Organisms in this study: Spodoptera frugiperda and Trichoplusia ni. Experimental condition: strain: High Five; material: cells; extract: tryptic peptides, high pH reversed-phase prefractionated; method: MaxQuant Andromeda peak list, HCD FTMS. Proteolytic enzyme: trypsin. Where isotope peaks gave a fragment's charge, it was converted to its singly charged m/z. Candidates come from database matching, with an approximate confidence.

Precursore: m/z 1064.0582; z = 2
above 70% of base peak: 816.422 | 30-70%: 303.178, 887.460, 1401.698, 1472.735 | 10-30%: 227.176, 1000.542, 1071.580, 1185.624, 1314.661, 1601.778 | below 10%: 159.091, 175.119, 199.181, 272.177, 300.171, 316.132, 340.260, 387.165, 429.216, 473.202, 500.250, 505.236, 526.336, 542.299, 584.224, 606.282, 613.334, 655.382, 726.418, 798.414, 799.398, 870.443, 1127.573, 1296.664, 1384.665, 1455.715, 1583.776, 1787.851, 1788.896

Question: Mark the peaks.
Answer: {"immonium W": 159.091, "y1": 175.119, "a2": 199.181, "b2": 227.176, "internal LW-CO": 272.177, "internal LW": 300.171, "y2": 303.178, "internal WE": 316.132, "b3": 340.260, "internal WEA": 387.165, "internal LWE": 429.216, "internal LWEA": 500.250, "y4": 505.236, "b4": 526.336, "internal LLWE": 542.299, "y5": 606.282, "b5": 655.382, "b6": 726.418, "y7-H2O": 798.414, "y7-NH3": 799.398, "y7": 816.422, "y8": 887.460, "y9": 1000.542, "y10": 1071.580, "b10": 1127.573, "y11": 1185.624, "y12-H2O": 1296.664, "y12": 1314.661, "y13-NH3": 1384.665, "y13": 1401.698, "y14-NH3": 1455.715, "y14": 1472.735, "y15-H2O": 1583.776, "y15": 1601.778, "y16": 1787.851}

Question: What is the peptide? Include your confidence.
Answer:
#1 LLLWEASENALAPLTSDQR	0.99